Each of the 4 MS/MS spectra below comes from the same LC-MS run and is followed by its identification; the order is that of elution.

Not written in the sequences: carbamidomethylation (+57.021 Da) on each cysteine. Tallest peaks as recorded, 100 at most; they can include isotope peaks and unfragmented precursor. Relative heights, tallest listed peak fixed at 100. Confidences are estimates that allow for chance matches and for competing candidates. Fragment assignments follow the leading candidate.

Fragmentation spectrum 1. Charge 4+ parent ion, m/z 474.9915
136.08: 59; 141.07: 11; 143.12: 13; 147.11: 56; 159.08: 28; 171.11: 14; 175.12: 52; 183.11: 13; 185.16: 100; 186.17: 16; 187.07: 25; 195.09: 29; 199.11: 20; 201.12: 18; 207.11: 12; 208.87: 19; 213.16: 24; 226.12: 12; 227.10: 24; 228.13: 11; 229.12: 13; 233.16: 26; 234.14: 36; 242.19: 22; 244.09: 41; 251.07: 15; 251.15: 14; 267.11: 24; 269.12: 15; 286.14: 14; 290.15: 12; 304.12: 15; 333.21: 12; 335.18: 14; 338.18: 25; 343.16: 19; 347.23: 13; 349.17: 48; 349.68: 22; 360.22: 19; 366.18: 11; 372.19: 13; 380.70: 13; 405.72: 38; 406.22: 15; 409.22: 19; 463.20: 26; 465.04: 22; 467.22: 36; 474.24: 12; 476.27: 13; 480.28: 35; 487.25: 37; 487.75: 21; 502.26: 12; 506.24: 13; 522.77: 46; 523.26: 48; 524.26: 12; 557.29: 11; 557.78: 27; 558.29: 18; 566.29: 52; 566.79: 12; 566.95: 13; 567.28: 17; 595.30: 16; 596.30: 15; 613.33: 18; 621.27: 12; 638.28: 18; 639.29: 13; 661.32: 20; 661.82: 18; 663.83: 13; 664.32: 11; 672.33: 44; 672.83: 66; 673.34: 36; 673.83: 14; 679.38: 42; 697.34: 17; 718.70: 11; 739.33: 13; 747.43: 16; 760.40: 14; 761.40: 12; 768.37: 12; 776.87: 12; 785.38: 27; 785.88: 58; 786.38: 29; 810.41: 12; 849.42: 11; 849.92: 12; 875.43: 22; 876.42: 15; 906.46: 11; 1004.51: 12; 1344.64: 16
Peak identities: 147.11: y1 +K | 234.14: y2 +S | 333.21: y3 +V | 480.28: y4 +F | 195.09: b2 +GH | 463.20: b5 +PGN | 502.26: b10 2+ | 335.18: b10 3+
Proposed peptides:
  GHPGNPLDKSDEGIFVSK (90%)
Likely also present: HEVPPHIYAITDNAYR, 4+, precursor 474.74. Ions: 175.12: y1 | 267.11: b2 | 338.18: y2 | 366.18: b3 | 409.22: y3 | 523.26: y4 | 697.34: b6 | 739.33: y6

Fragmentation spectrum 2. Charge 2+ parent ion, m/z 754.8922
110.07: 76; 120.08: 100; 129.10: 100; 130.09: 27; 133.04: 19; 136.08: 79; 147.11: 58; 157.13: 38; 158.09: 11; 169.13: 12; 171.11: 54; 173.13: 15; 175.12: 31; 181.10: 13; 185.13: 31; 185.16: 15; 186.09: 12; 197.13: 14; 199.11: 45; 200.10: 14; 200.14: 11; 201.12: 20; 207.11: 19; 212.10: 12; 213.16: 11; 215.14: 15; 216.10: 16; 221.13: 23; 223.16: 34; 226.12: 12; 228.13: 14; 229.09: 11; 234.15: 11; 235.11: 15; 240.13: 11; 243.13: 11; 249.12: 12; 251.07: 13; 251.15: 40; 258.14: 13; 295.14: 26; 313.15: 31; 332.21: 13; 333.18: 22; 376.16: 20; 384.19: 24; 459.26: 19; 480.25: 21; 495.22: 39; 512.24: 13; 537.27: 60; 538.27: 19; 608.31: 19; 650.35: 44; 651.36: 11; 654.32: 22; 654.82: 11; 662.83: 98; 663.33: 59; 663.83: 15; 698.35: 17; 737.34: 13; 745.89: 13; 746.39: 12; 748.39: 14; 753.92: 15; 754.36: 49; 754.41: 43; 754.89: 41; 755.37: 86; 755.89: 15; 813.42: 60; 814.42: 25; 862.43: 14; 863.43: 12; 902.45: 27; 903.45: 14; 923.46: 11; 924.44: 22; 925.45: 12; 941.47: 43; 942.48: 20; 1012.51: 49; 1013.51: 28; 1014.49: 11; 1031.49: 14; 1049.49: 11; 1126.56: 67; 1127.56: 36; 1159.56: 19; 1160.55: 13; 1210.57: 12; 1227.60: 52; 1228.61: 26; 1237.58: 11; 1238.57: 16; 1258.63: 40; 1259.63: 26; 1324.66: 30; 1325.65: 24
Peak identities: 175.12: y1 +R | 902.45: y7 | 1031.49: y8 +E | 1159.56: y9 +Q | 1258.63: y10 +V | 251.15: b2 +HL | 158.09: y1-NH3 | 1014.49: y8-NH3 | 332.21: b3-H2O | 223.16: a2 | 745.89: prec-H2O 2+ | 754.89: prec 2+ | 110.07: Imm-H | 746.39: prec-H2O 2+ isotope | 903.45: y7 isotope | 1259.63: y10 isotope
Proposed peptides:
  HLVQELQDELER (90%)

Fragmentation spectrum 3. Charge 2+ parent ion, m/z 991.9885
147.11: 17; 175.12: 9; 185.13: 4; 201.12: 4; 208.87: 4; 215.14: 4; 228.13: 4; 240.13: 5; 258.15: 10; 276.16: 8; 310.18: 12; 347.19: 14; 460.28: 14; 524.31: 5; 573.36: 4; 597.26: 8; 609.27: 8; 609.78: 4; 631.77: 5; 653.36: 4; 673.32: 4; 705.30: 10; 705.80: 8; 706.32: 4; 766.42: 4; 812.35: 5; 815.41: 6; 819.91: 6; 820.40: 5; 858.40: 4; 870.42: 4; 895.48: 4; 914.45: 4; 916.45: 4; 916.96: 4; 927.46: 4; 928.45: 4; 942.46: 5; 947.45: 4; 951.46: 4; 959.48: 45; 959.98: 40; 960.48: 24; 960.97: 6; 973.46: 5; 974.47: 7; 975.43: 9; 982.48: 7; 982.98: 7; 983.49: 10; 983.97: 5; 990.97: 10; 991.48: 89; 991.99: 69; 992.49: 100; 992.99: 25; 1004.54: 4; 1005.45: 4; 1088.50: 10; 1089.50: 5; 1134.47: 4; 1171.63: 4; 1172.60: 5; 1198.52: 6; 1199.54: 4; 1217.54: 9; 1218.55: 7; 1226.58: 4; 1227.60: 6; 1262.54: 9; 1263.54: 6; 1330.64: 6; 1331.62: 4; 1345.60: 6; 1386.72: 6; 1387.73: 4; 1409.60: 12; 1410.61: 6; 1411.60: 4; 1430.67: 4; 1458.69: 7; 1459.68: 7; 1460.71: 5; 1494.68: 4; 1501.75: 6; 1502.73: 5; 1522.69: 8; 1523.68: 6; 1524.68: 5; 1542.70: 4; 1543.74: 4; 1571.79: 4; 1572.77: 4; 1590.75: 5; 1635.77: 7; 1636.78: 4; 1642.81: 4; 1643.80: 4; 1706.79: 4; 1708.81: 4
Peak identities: 147.11: y1 +K | 310.18: y2 +Y | 524.31: y4 +TL | 653.36: y5 +E | 895.48: y7 +EI | 1171.63: y9 +YI | 1386.72: y11 +SQ | 1501.75: y12 +D | 819.91: y13 2+ +H | 870.42: y14 2+ +T | 942.46: y16 2+ +GS | 597.26: b6 | 812.35: b8 +SQ | 975.43: b9 +Y | 1088.50: b10 +I | 1217.54: b11 +E | 609.27: b11 2+ | 1330.64: b12 +I | 1459.68: b13 +E | 1542.70: b14-H2O | 983.49: prec-NH3 2+ | 991.99: prec 2+ | 609.78: b11 2+ isotope | 820.40: y13 2+ isotope | 992.49: prec 2+ isotope | 992.99: prec 2+ 2nd isotope | 1089.50: b10 isotope | 1218.55: b11 isotope
Proposed peptides:
  VGSTHDSQYIEIETLYK (99%)

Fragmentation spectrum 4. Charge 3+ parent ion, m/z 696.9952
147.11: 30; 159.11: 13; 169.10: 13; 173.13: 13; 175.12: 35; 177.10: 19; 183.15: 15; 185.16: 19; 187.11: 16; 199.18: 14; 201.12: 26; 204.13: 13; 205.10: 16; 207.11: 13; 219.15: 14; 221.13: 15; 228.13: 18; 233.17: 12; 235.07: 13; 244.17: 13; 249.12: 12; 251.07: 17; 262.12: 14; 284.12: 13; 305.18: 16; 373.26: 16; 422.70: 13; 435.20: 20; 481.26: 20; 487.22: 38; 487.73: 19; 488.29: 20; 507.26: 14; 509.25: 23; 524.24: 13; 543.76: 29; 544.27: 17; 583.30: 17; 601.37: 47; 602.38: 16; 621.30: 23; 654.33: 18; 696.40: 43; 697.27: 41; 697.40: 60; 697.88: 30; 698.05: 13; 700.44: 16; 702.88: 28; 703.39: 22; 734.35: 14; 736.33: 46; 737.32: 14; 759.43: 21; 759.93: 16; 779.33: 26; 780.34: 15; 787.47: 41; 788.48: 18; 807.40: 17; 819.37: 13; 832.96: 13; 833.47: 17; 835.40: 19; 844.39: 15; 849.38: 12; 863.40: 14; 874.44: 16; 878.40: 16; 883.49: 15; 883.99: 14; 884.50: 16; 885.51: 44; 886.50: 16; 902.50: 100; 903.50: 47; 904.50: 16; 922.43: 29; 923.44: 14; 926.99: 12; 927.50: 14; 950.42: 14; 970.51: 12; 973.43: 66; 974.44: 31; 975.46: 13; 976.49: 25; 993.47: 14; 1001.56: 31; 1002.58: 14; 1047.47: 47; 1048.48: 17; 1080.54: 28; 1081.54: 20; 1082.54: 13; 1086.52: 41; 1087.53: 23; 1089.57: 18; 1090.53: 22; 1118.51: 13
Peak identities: 147.11: y1 +K | 435.20: y3 +CQ | 621.30: y5 +SV | 736.33: y6 +D | 835.40: y7 +V | 922.43: y8 +S | 993.47: y9 +A | 1090.53: y10 +P | 205.10: b2 +GF | 262.12: b3 +G | 975.46: y9-H2O | 177.10: a2
Proposed peptides:
  GFGFVTFQDPASVDSVCQK (90%)

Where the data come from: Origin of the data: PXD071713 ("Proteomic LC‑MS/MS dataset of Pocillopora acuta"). This sample is of Pocillopora acuta origin. The study asks which coral proteins change at the onset of metamorphosis, from swimming planula to the metamorphosis-committed settler (stage 4). Pools of larvae from distinct brooding Pocillopora acuta parent colonies were sampled at both stages to consider maternal carry-over effects. Conditions of this sample: material: whole larvae (pool of 10); time: planula larva. Proteins were cut into peptides with trypsin. Acquired on Q Exactive HF with HCD.